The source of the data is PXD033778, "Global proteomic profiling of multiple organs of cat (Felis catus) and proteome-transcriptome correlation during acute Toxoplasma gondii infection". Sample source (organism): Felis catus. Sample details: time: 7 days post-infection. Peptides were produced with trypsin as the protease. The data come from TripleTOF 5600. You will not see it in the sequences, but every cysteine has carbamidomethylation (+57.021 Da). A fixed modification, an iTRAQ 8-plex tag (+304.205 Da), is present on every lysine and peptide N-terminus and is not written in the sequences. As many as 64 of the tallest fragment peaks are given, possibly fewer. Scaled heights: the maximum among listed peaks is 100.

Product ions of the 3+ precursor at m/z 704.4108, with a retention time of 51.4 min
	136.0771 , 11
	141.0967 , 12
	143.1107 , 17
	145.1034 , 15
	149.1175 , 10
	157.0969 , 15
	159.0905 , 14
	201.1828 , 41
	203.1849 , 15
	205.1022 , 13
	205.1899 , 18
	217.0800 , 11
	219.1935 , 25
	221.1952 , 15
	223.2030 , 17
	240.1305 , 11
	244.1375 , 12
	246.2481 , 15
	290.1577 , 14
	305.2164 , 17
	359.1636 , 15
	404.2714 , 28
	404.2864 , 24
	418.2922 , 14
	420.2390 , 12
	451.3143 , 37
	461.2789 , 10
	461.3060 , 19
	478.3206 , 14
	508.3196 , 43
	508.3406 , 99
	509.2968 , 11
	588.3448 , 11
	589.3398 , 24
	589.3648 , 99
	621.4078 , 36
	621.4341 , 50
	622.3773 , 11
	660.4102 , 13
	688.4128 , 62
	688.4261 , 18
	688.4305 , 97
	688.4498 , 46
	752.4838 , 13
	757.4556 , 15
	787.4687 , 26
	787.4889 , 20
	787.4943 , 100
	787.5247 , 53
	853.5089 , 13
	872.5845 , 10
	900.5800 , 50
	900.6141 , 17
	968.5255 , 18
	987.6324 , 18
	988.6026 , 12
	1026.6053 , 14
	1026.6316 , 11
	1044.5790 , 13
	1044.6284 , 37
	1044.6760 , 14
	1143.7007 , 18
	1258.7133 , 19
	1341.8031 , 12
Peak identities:
| m/z | ion |
|---|---|
| 157.0969 | int. GV |
| 217.0800 | int. DT |
| 404.2864 | b1 |
| 451.3143 | y1 |
| 461.3060 | b2 |
| 508.3406 | y2 |
| 589.3648 | b3 |
| 621.4341 | y3 |
| 688.4305 | b4 |
| 787.4943 | b5 |
| 853.5089 | y5 |
| 872.5845 | a6 |
| 900.5800 | b6 |
| 968.5255 | y6 |
| 987.6324 | b7 |
| 1026.6316 | b8-H2O |
| 1044.6284 | b8 |
| 1143.7007 | b9 |
| 1258.7133 | b10 |
Candidates:
  VGQVVLSGVDTMLGK, 0.99
Error: -8.3 ppm
Matched intensity: 46%
Bond coverage: 13 of 14
From protein: Perilipin (PLIN3, A0ABI8AS21)
Measured neutral mass: 2110.211 Da
Stretches of unproven order: T11-M12